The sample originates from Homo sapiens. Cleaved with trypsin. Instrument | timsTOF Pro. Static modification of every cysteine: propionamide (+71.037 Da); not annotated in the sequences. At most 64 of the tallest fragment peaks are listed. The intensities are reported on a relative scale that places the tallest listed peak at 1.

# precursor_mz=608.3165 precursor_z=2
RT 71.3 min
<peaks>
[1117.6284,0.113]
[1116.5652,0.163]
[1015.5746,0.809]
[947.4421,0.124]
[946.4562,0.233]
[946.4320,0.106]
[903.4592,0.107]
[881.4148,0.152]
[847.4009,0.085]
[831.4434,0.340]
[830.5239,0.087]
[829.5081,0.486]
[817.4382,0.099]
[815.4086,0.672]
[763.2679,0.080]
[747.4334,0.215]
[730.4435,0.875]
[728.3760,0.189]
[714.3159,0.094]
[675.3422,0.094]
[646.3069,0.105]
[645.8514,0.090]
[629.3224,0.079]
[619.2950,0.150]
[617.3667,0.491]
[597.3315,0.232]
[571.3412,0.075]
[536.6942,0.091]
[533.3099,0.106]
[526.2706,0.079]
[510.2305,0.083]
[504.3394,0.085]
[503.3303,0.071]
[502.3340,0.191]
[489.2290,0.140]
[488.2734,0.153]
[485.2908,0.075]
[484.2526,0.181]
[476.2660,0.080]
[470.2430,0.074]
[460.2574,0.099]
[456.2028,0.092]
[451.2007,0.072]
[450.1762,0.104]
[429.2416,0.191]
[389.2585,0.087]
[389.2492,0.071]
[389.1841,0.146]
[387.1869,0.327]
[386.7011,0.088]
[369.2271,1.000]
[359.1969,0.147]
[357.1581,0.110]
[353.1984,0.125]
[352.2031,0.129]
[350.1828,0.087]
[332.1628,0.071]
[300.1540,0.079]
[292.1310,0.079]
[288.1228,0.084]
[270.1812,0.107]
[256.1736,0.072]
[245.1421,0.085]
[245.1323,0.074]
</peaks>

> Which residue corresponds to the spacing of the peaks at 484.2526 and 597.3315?
The gap is 113.0789, which matches leucine or isoleucine (L/I), residue mass 113.0841.

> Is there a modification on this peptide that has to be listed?
None.

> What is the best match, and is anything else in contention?
VGLMSMIDPPR
Chance of being right: 99%
Other candidates: none

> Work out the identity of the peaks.
y3 at 369.2271, y4 at 484.2526, y5 at 597.3315, y6 at 728.3760, y7 at 815.4086, y8 at 946.4562, y10 at 1116.5652, b3 at 270.1812, b6 at 619.2950, b8 at 847.4009, y3-NH3 at 352.2031, b5-H2O at 470.2430, internal LMS at 332.1628, internal GLMS at 389.1841

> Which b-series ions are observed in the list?
b3, b6 and b8.

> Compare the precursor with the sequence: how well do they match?
Calculated m/z: 608.3149; error: +2.7 ppm.

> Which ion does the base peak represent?
The ion at m/z 369.2271 is y3, corresponding to the last 3 residues (PPR), charge 1+.

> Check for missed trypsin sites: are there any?
Count: 0.